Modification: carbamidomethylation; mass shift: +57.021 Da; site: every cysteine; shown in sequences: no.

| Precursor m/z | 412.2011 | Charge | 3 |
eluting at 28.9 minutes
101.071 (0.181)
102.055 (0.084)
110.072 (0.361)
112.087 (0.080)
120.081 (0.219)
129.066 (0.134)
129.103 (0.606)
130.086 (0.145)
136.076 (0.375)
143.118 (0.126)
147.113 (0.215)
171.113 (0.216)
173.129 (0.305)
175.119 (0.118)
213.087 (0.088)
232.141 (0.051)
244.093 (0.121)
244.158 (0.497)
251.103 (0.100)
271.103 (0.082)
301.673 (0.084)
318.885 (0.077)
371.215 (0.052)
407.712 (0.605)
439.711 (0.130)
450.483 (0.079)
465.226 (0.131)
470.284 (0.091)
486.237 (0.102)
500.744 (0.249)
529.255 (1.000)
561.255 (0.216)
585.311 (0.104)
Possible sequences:
1) LGADM(ox)EDVRGR, high
Modifications: oxidation on M5 | Formula: C48H83N17O19S | Monoisotopic mass: 1233.5772 Da | Precursor error: +3.5 ppm | Share of listed intensity explained: 51% | Cleavages seen: 7 of 10 | Protein: Apolipoprotein E (APOE, F6VBP9) | Measured neutral mass: 1233.581 Da | Order taken from the database: A3-D4, M5-E6, V8-R9
Peak identities: 529.26 (y10-CH4SO^2+), 407.71 (y7-CH4SO^2+), 244.16 (y4^2+), 561.26 (y10^2+), 171.11 (b2), 439.71 (y7^2+), 143.12 (a2), 244.09 (GAD internal), 175.12 (y1), 585.31 (y5-NH3), 470.28 (y4-NH3), 102.06 (imm(E)), 301.67 (y5^2+), 112.09 (imm(R-NH3)), 371.22 (y3-NH3), 232.14 (y2)

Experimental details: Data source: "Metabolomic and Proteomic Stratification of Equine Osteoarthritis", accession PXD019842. The sample derives from Equus caballus. Conditions of this sample: material: synovial fluid; extract: ProteoMiner depleted. Proteins were digested with trypsin. Source instrument: Q Exactive.